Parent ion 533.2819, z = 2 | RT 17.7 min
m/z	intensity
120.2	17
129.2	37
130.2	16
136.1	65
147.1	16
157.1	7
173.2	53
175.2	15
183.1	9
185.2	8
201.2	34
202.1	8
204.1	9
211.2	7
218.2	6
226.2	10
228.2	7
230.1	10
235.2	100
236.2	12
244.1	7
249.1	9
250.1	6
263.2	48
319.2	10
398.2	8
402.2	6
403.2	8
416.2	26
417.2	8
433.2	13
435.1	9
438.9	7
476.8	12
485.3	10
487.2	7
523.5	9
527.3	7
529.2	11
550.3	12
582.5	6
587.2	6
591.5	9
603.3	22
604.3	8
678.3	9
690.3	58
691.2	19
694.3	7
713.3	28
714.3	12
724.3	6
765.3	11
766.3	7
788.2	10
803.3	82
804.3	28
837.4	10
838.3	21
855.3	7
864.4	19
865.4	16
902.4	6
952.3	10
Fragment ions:
147.1	y1 +K
204.1	y2 +G
319.2	y3 +D
433.2	y4 +N
603.3	y6 +GL
690.3	y7 +S
803.3	y8 +I
402.2	y8^2+
263.2	b2 +YV
129.2	y1-H2O
529.2	y5-NH3
235.2	a2
604.3	y6 M+1
691.2	y7 M+1
804.3	y8 M+1
Candidate peptides:
- YVISGLNDGK, probability 0.99
Mods: none; Calculated mass: 1064.5502 Da; Precursor error: -0.9 ppm; Matched intensity: 43%; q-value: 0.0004; From protein: Uncharacterized protein (Ski8, Q9XZ19); Precursor neutral mass: 1064.549 Da; Order not shown by the fragments: Y1-V2, G5-L6

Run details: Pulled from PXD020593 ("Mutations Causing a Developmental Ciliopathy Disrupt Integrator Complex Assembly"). The study's record names Drosophila melanogaster and Homo sapiens. Proteins were cut into peptides with trypsin. Instrument of acquisition: Orbitrap Fusion. Expect fragment mass errors of up to 0.5 m/z.